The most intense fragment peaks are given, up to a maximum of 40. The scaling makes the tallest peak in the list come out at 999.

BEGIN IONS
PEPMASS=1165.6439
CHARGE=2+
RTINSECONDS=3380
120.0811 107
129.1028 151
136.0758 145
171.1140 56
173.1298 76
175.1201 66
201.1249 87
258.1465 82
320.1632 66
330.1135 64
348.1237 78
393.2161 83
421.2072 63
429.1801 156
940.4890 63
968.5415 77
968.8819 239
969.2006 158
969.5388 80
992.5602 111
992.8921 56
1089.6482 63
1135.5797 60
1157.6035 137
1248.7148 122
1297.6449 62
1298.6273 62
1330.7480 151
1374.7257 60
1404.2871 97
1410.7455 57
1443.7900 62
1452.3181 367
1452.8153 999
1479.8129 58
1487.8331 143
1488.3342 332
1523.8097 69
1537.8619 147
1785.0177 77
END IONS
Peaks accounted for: 940.4890 -> y8, 1297.6449 -> y11, 1410.7455 -> y12, 1523.8097 -> y13, 171.1140 -> b2, 1487.8331 -> b14, 129.1028 -> y1-H2O, 120.0811 -> imm. F, 136.0758 -> imm. Y
Match: AVVNNPLVLLLDEPFSALDYK (90%)
Formula: C109H172N24O32; Precursor error: +7.0 ppm; Explained intensity: 16%; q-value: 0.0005; Protein: Spermidine/putrescine import ATP-binding protein PotA (potA, Q72FW5); Stretches of unproven order: A1-V2, V3-V8, L11-E13, F15-K21

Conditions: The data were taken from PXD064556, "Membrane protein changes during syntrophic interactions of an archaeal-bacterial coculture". Organisms in this study: Nitratidesulfovibrio vulgaris str. Hildenborough and Methanococcus maripaludis S2. Experimental condition: material: whole cells; medium: CCMA medium, anaerobic, 37 °C; time: stationary phase. Digested with trypsin. The peptide ions were fragmented by HCD; the mass spectrometer was Orbitrap Exploris 480.